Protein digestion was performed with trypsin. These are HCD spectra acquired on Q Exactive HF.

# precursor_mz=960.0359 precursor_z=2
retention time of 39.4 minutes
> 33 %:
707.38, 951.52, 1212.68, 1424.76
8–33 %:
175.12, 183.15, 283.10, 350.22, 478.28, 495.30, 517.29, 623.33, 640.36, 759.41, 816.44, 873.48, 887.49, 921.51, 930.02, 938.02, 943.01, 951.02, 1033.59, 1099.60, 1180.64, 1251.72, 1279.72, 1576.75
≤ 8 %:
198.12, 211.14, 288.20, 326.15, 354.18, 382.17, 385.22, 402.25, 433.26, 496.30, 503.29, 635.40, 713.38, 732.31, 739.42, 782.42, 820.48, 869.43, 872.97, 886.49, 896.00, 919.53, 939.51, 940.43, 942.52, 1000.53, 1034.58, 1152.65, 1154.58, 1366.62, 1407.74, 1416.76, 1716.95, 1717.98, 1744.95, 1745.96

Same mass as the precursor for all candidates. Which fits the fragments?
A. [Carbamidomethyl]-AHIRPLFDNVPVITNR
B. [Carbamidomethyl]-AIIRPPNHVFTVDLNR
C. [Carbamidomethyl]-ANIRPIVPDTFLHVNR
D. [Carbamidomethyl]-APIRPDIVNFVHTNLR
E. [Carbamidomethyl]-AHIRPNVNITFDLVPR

D fits best.

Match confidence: 85%
Marked peaks: 175.12 y1, 183.15 int PI-CO, 198.12 a2, 211.14 int PI, 288.20 y2, 385.22 y3-NH3, 402.25 y3, 478.28 b4-NH3, 495.30 b4, 503.29 y4, 517.29 b9 2+, 623.33 y5-NH3, 640.36 y5, 707.38 b6, 739.42 y6, 759.41 b13 2+, 782.42 y13-NH3 2+, 816.44 b14 2+, 820.48 b7, 872.97 b15 2+, 873.48 b15 2+ isotope, 886.49 y7, 887.49 y15-NH3 2+, 896.00 y15 2+, 919.53 b8, 951.02 precursor-H2O 2+, 951.52 precursor-NH3 2+, 1000.53 y8, 1033.59 b9, 1099.60 y9, 1152.65 a10, 1180.64 b10, 1212.68 y10, 1251.72 a11, 1279.72 b11, 1407.74 y12-NH3, 1416.76 b12, 1424.76 y12, 1716.95 a15, 1744.95 b15, 1745.96 b15 isotope